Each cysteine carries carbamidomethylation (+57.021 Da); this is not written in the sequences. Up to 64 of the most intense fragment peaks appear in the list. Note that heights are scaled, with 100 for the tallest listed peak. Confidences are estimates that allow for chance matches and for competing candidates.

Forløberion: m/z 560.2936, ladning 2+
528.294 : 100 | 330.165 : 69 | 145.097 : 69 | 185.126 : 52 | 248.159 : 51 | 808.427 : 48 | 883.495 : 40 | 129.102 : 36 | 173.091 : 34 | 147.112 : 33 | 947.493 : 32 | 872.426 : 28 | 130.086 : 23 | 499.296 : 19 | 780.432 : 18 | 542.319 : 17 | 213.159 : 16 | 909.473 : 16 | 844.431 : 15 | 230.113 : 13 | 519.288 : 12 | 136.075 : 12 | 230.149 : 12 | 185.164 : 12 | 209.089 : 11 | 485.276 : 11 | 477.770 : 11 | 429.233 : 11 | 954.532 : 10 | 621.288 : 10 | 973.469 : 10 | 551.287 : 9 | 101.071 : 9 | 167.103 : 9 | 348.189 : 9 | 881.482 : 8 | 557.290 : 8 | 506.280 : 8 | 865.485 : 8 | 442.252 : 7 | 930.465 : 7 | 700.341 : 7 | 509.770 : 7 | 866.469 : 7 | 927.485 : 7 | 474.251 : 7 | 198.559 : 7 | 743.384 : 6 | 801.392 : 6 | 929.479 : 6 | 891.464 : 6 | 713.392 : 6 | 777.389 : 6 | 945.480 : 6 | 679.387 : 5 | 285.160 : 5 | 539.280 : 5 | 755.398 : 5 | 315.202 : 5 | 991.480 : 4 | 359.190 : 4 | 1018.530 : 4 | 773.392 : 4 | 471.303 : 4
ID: TAGLRPM[+15.9949]ETK
Chance of being right: 99%
Could also be: none close
Modified residues: oxidation on M7
Monoisotopic mass: 1118.5754 Da
Mass error: -2.5 ppm
From protein: Glycylpeptide N-tetradecanoyltransferase 1 (NMT1, P30419)
Residues: 335-344
Taxon: Homo sapiens
Order not shown by the fragments: P6-M7
Fragment annotation: 129.10 = y1-H2O; 130.09 = y1-NH3; 145.10 = a2; 147.11 = y1; 173.09 = b2; 230.11 = b3; 230.15 = y2-H2O; 248.16 = y2; 359.19 = y3-H2O; 442.25 = y8-CH4SO 2+; 471.30 = a5; 474.25 = y8 2+; 477.77 = y9-CH4SO 2+; 499.30 = b5; 509.77 = y9 2+; 528.29 = precursor-CH4SO 2+; 551.29 = precursor-H2O 2+; 557.29 = y5-CH4SO; 621.29 = y5; 679.39 = b7-CH4SO; 713.39 = y6-CH4SO; 743.38 = b7; 777.39 = y6; 808.43 = b8-CH4SO; 844.43 = a8; 872.43 = b8; 883.50 = y8-CH4SO; 909.47 = b9-CH4SO; 929.48 = y8-H2O; 930.47 = y8-NH3; 945.48 = a9; 947.49 = y8; 954.53 = y9-CH4SO; 973.47 = b9; 1018.53 = y9

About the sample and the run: The sample under study is from Homo sapiens. The sample: strain: HEK293; material: cells; extract: total proteome; method: SILAC labelling; fraction: 13. The digestion used trypsin. Fragmentation = HCD.